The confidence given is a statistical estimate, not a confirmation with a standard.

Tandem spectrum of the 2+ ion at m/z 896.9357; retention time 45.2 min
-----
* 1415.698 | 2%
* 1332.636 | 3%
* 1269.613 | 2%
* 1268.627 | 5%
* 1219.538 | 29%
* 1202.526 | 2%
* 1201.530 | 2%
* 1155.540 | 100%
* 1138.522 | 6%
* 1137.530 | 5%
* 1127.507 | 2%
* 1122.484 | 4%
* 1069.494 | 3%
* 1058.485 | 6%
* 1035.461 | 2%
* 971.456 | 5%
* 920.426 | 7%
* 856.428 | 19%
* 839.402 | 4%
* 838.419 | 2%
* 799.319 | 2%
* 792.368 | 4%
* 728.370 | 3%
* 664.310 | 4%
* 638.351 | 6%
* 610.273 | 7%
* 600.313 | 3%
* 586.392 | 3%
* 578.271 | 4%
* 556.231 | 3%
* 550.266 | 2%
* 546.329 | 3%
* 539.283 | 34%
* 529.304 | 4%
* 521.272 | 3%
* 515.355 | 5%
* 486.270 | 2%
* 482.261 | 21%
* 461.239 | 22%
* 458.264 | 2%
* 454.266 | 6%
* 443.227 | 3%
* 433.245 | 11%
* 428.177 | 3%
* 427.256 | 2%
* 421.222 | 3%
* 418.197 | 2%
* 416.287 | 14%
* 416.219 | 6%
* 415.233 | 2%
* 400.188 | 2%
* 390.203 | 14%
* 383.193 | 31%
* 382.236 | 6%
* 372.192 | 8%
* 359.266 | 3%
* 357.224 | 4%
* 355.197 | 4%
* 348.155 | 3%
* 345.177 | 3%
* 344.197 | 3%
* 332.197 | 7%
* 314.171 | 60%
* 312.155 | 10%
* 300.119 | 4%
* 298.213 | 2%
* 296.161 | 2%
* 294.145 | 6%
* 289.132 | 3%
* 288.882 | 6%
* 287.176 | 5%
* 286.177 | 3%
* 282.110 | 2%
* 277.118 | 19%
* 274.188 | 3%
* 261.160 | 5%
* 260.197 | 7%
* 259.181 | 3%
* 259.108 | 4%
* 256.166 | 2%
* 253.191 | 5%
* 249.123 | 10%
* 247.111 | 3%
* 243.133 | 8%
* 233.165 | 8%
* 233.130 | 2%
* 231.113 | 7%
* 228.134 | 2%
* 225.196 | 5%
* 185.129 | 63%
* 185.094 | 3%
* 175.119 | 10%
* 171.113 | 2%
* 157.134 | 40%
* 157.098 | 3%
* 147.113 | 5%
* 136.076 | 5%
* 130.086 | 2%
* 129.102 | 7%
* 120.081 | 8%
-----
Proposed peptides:
- ALEFIPSDQQNEM[Oxidation]VR, probability 0.99
PTMs: oxidation on M13; Elemental formula: C76H121N21O27S; Theoretical neutral mass: 1791.8461 Da; Error: +6.0 ppm; Explained intensity: 57%; Backbone bonds with an ion: 13 of 14; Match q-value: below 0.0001
Fragment ions: 1155.540 is y10-CH4SO, 185.129 is b2, 314.171 is b3, 157.134 is a2, 1219.538 is y10, 461.239 is b4, 856.428 is y7-CH4SO, 390.203 is int LEF, 433.245 is a4, 175.119 is y1, 372.192 is int LEF-H2O, 120.081 is Imm-F, 610.273 is y10++, 920.426 is y7, 1058.485 is y9-CH4SO, 1268.627 is y11-CH4SO, 971.456 is y8-CH4SO, 1122.484 is y9, 357.224 is y3-CH4SO, 578.271 is y10-CH4SO++, 664.310 is y5, 792.368 is y6, 300.119 is int PSD, 428.177 is int PSDQ, 443.227 is b4-H2O, 600.313 is y5-CH4SO, 728.370 is y6-CH4SO, 421.222 is y3, 286.177 is a3, 274.188 is y2, 1202.526 is y10-H2O iso1, 1035.461 is y8, 1415.698 is y12-CH4SO, 282.110 is int PSD-H2O, 486.270 is y4-CH4SO, 296.161 is b3-H2O, 550.266 is y4, 1201.530 is y10-H2O

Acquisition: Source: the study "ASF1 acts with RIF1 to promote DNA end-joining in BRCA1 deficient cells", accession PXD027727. Organism of origin: Homo sapiens. Digest: trypsin. Instrument: Q Exactive HF (fragmentation by HCD).